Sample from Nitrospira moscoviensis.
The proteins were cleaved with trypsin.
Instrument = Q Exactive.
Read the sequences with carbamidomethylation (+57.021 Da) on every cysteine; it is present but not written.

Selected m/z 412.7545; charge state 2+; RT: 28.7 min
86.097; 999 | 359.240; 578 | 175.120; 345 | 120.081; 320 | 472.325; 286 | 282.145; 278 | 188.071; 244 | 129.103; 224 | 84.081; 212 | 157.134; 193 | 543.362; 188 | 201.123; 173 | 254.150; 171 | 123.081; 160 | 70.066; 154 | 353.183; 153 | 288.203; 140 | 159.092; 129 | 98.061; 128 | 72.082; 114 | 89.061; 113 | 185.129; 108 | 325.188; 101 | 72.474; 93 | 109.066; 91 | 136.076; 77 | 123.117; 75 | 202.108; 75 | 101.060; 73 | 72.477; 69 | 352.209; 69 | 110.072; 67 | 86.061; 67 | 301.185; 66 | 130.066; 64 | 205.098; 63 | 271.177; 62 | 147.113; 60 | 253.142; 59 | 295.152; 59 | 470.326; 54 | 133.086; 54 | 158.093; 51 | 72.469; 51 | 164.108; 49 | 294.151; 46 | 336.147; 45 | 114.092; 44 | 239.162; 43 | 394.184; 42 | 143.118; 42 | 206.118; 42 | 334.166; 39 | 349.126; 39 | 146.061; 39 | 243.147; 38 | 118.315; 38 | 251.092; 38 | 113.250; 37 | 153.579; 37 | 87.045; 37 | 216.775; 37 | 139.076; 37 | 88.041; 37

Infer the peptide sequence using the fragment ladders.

Precursor: m/z 412.7545; charge: 2+; neutral mass: 823.494 Da.

y ladder, read from the C-terminal end, beginning with water plus a proton (19.018):
y1 175.120: +156.102 = R
y2 288.203: +113.083 = L/I
y3 359.240: +71.037 = A
y4 472.325: +113.085 = L/I
y5 543.362: +71.037 = A
MH+ exceeds the last y ion by 281.14, corresponding to an open gap

The b series goes from the N-terminus, and its starting value is a proton (1.007):
b ion 282.145: +281.138 = an open gap
b ion 353.183: +71.038 = A

These singly charged ions give only part of the sequence: [281.138 Da]ALALR. Each L may be isoleucine.

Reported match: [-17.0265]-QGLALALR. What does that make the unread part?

Gap 281.138 -> [-17.0265]-QGL (281.138)
Total: 823.492 Da calculated, 823.494 Da from the precursor.

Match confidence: almost certain
Identified fragments: imm L/I 86.097, y3 359.240, y1 175.120, y4 472.325, b3 282.145, int LA-CO 157.134, y5 543.362, a3 254.150, b4 353.183, y2 288.203, int LA 185.129, a4 325.188, y2-NH3 271.177, y1-NH3 158.093